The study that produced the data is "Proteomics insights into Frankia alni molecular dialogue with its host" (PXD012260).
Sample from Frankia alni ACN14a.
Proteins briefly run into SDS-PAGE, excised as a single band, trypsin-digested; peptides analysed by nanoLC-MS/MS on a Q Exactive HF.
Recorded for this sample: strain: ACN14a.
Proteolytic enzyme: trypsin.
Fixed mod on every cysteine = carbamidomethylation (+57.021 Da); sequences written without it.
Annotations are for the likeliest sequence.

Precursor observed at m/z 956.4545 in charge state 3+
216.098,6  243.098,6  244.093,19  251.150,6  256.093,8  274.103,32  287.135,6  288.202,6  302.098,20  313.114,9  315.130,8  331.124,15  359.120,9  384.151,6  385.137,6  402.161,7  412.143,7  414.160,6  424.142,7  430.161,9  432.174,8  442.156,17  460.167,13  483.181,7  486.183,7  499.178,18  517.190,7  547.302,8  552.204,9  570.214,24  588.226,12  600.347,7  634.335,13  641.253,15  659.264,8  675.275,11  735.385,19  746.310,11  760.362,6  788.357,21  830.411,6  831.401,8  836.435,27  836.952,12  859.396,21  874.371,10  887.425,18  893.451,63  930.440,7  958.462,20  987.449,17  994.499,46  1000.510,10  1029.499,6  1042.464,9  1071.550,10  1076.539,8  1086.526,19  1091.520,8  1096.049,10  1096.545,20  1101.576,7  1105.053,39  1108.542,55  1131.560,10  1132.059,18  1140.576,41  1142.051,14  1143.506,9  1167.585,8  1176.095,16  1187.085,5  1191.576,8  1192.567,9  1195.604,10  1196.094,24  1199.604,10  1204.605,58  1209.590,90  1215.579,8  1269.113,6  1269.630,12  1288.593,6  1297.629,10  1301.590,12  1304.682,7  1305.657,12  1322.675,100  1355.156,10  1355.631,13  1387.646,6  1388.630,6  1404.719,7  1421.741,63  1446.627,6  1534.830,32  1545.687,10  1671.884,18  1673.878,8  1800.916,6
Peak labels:
- 288.202: y2
- 547.302: y4
- 634.335: y5
- 735.385: y6
- 836.435: y7
- 893.451: y8
- 994.499: y9
- 1108.542: y10
- 1209.590: y11
- 1322.675: y12
- 1421.741: y13
- 1534.830: y14
- 1671.884: y15
- 1800.916: y16
- 1076.539: y19++
- 1105.053: y20++
- 1140.576: y21++
- 1176.095: y22++
- 1204.605: y23++
- 1269.113: y24++
- 1297.629: y25++
- 1355.156: y26++
- 274.103: b3
- 331.124: b4
- 460.167: b5
- 517.190: b6
- 588.226: b7
- 659.264: b8
- 1446.627: b15
- 1545.687: b16
- 1091.520: y10-NH3
- 1191.576: y11-H2O
- 1192.567: y11-NH3
- 1305.657: y12-NH3
- 1404.719: y13-NH3
- 1096.049: y20-H2O++
- 1096.545: y20-NH3++
- 1131.560: y21-H2O++
- 1132.059: y21-NH3++
- 1167.585: y22-NH3++
- 1195.604: y23-H2O++
- 1196.094: y23-NH3++
- 256.093: b3-H2O
- 313.114: b4-H2O
- 442.156: b5-H2O
- 499.178: b6-H2O
- 570.214: b7-H2O
- 641.253: b8-H2O
- 432.174: a5
- 216.098: int(TN)
- 244.093: int(ADG)
- 251.150: int(HL)
- 287.135: int(AAGS)
- 302.098: int(DGE)
- 315.130: int(GEGA)
- 359.120: int(DGEG)
ID: SADGEGAAGSTYEHLVLTNTGTTSCVLR 99%
Mods: only the fixed ones; Elemental formula: C118H191N35O46S; Monoisotopic mass: 2866.3403 Da; Error: +0.5 ppm; Share of listed intensity explained: 73%; Backbone bonds with an ion: 22 of 27; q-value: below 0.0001; Protein: DUF4232 domain-containing protein (FRAAL4936, Q0RG12)